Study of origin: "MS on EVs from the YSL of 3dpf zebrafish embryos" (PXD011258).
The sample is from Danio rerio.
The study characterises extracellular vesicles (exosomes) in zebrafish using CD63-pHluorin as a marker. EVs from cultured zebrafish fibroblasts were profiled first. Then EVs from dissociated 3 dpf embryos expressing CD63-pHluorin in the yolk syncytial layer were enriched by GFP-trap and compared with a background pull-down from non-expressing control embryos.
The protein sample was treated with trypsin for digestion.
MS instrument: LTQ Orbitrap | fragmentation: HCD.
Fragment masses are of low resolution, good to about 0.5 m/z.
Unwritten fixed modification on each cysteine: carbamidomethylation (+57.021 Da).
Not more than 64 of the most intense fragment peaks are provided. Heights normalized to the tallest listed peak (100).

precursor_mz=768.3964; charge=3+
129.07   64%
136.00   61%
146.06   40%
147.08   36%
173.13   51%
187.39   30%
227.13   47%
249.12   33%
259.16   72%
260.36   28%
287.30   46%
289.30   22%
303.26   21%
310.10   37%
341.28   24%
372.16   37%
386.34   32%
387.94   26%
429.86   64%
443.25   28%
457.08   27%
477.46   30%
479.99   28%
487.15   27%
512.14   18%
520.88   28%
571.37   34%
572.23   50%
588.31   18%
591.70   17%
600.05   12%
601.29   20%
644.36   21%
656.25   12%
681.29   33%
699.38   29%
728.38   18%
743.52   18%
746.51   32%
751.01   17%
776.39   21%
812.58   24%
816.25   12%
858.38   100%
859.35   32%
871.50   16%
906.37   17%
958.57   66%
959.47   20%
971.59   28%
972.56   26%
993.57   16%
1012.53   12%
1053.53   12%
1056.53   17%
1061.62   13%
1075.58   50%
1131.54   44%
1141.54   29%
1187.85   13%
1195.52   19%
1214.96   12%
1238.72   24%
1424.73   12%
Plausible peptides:
#1 (+26)-LFTFHADICTLPDTEKQIK | more likely than not, 80%
Matched peaks: y1-H2O at 129.07 | a2 at 259.16 | b2 at 287.30 | b6++ at 372.16 | b7++ at 429.86 | y8++ at 479.99 | a5 at 644.36 | y6-H2O at 728.38 | b6 at 743.52 | y6 at 746.51 | y14++ at 816.25 | b7 at 858.38 | b7 isotope at 859.35 | y8 or y16++ at 958.57 | b8 at 971.59 | b9 at 1131.54 | b12-H2O at 1424.73